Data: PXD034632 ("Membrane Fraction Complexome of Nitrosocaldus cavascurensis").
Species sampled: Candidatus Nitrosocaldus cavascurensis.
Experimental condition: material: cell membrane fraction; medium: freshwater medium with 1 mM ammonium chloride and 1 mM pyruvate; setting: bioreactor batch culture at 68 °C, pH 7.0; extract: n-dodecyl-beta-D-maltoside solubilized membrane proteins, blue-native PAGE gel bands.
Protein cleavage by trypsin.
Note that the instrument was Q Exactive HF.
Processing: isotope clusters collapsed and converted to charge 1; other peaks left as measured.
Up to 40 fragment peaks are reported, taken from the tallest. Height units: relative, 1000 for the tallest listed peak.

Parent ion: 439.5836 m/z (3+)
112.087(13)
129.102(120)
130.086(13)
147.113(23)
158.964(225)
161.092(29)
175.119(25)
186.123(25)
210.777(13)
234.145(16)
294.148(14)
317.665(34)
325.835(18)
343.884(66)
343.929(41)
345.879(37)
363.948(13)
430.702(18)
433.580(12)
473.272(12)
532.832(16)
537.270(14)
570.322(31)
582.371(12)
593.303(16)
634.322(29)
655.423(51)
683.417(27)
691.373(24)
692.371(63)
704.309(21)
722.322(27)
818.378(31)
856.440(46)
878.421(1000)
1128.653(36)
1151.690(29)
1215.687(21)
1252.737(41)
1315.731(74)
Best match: TSKRPIPSGVM(+15.99)K
Estimated confidence: 90%
Next best: none in contention
PTMs: oxidation on M11; Elemental formula: C56H101N17O17S; Mass error: +0.6 ppm; Backbone bonds with an ion: 6 of 11; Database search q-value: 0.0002; Protein match: Protoheme IX farnesyltransferase (ctaB, A0A2K5APY4); Species: Candidatus Nitrosocaldus; Neutral mass: 1315.729 Da
Ion assignments:
mz,ion
147.113,y1 +K
294.148,y2 +M(+15.99)
537.270,y5 +SGV
634.322,y6 +P
317.665,y6^2
1128.653,y10
1215.687,y11 +S
683.417,b6
129.102,y1-H2O
130.086,y1-NH3
473.272,y5-CH4SO
570.322,y6-CH4SO
1151.690,y11-CH4SO
161.092,a2
655.423,a6
433.580,p-H2O^3
112.087,imm R-NH3